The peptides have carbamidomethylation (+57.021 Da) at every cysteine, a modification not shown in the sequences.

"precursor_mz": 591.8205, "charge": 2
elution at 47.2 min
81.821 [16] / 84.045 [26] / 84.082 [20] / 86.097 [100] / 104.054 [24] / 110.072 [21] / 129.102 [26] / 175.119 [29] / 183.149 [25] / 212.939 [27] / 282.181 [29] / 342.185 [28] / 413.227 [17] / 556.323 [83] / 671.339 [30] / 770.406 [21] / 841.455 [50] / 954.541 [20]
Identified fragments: 175.119 [y1] | 556.323 [y6] | 841.455 [y9] | 954.541 [y10] | 342.185 [b3] | 413.227 [b4] | 282.181 [PLA internal] | 86.097 [immonium L/I] | 104.054 [immonium M]
Peptide: MPLAVDGPAGVR [99%]
Mods: none
Molecular formula: C51H87N15O15S
Theoretical neutral mass: 1181.6227 Da
Matched intensity: 64%
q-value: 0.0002
Measured neutral mass: 1181.626 Da
Residues the ladder does not order: M1-P2, V5-D6, G7-V11

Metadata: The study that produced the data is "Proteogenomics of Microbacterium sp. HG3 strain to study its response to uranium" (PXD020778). The sample under study is from Microbacterium sp. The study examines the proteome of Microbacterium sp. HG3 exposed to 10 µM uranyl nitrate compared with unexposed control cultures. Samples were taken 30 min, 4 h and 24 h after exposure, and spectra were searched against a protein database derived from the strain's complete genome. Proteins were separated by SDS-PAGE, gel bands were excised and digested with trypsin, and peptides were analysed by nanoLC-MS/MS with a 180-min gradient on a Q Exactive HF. Sample conditions: strain: HG3. Protease: trypsin. Instrument = Q Exactive HF.